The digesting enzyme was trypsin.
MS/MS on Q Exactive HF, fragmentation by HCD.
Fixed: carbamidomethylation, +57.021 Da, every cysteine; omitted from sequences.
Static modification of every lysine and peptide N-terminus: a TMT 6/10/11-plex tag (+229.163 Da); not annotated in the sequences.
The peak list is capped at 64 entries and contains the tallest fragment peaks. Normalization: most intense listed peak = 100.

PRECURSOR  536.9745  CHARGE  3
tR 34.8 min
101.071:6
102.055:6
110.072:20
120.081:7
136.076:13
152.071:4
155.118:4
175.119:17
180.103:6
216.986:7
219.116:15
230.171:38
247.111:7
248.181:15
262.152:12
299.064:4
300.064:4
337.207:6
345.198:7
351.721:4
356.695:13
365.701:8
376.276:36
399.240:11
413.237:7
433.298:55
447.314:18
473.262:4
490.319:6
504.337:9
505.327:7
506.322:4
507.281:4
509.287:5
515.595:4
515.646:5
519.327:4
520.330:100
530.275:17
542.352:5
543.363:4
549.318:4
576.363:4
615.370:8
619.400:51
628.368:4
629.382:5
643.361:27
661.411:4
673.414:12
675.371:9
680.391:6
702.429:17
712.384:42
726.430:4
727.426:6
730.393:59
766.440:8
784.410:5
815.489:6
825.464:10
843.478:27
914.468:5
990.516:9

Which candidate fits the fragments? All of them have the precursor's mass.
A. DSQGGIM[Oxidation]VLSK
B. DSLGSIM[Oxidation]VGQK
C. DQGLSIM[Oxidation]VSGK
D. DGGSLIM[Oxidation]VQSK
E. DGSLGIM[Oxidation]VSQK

C, that is, DQGLSIM[Oxidation]VSGK. Matched b and y ions by option: 2 for A, 3 for B, 12 for C, 2 for D and 3 for E.

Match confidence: confident
What each peak is:
m/z 101.071: imm(Q)
m/z 219.116: internal-M[Oxidation]V-CO
m/z 230.171: intact tag
m/z 247.111: internal-M[Oxidation]V
m/z 345.198: b1
m/z 376.276: y1
m/z 433.298: y2
m/z 473.262: b2
m/z 520.330: y3
m/z 530.275: b3
m/z 615.370: a4
m/z 619.400: y4
m/z 643.361: b4
m/z 712.384: b5-H2O
m/z 730.393: b5
m/z 766.440: y5
m/z 815.489: a6
m/z 825.464: b6-H2O
m/z 843.478: b6
m/z 990.516: b7